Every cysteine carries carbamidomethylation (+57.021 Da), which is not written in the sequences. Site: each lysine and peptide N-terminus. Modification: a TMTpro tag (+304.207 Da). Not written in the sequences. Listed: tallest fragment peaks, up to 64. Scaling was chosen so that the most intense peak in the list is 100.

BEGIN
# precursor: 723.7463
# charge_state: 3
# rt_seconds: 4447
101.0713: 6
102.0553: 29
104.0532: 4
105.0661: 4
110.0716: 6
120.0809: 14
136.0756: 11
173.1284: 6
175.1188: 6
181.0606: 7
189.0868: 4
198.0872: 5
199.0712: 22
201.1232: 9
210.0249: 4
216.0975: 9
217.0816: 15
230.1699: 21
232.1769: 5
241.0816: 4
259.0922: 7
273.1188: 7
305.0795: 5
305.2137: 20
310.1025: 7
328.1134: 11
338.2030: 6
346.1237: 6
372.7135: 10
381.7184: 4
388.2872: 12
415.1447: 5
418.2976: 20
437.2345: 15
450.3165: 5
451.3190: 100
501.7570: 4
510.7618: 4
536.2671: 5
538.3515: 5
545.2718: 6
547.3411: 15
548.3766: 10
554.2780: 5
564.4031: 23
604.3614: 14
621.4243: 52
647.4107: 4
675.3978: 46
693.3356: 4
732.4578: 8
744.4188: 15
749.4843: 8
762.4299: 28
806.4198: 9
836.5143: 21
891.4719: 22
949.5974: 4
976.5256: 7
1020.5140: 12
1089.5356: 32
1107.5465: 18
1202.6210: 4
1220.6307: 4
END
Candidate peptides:
1. LEGASEESLLSQGLK	confident, 99%
Precursor error: -0.7 ppm | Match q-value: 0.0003 | Protein's organism: Arabidopsis thaliana | Measured neutral mass: 2168.217 Da | Residues whose order the peaks leave open: none
Peaks accounted for: y1 (451.3190); y3 (621.4243); b4 (675.3978); b8-H2O (1089.5356); Imm-E (102.0553); b5 (762.4299); y2 (564.4031); b6 (891.4719); int SE-H2O (199.0712); y5 (836.5143); intact tag (305.2137); b1 (418.2976); b8 (1107.5465); b2 (547.3411); int SE (217.0816); b5-H2O (744.4188); b3 (604.3614); b7 (1020.5140); int SEE-H2O (328.1134); int SQ (216.0975); int SL (201.1232); y4-NH3 (732.4578); y4 (749.4843); int EE (259.0922); int SQG (273.1188); Imm-Q (101.0713); int SL-CO (173.1284); int SEE (346.1237); int SQ-H2O (198.0872); y6 (949.5974); int SE-CO (189.0868); int EE-H2O (241.0816); b9 (1220.6307); b9-H2O (1202.6210)

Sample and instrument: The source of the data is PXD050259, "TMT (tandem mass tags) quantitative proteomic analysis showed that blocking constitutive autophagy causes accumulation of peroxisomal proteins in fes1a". Organism(s): Arabidopsis thaliana. Sample details: material: seedlings; medium: MS solid medium. Cleaved with trypsin. Precursors were fragmented using HCD; instrument: Q Exactive HF.